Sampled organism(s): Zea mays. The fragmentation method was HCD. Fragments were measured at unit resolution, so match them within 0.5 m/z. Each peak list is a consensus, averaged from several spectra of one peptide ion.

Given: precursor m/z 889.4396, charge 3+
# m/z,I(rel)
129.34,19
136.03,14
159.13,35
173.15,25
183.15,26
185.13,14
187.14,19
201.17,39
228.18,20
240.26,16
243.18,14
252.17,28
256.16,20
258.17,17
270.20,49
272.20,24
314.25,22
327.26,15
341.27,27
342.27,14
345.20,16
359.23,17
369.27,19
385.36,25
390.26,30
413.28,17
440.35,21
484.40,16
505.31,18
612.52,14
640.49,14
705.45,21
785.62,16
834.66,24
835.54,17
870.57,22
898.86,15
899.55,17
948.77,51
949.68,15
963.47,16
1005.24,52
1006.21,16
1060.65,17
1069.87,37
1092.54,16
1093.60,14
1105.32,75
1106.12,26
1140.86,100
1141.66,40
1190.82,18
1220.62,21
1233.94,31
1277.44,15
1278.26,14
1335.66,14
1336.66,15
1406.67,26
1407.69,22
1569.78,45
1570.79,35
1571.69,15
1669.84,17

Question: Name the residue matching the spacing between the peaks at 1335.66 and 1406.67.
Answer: The match is alanine (A): gap 71.01, residue mass 71.04.

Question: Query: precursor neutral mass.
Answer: First m/z − 1.00728, then × 3: 2665.297 Da.

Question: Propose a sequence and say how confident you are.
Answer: LSSVAAELVQVYADKEEESLDNEK (almost certain)

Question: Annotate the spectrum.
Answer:
136.03  imm(Y)
173.15  a2
183.15  b2-H2O
201.17  b2
258.17  y2-H2O
270.20  b3-H2O
369.27  b4-H2O
390.26  y3
440.35  b5-H2O
505.31  y4
705.45  y6
785.62  y13²⁺
870.57  b9
898.86  y15²⁺
948.77  y16²⁺
963.47  y8
1005.24  y17²⁺
1060.65  y18-H2O²⁺
1069.87  y18²⁺
1092.54  y9
1093.60  y9 iso1
1105.32  y19²⁺
1140.86  y20²⁺
1220.62  y10
1233.94  y22²⁺
1277.44  y23²⁺
1335.66  y11
1336.66  y11 iso1
1406.67  y12
1407.69  y12 iso1
1569.78  y13
1570.79  y13 iso1

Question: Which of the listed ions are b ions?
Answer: b2 and b9.

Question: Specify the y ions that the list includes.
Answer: y3, y4, y6, y8, y9, y10, y11, y12, y13, y15, y16, y17, y18, y19, y20, y22 and y23.

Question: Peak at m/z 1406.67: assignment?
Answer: The peak at m/z 1406.67 comes from y12, that is, the last 12 residues (ADKEEESLDNEK), charge 1+.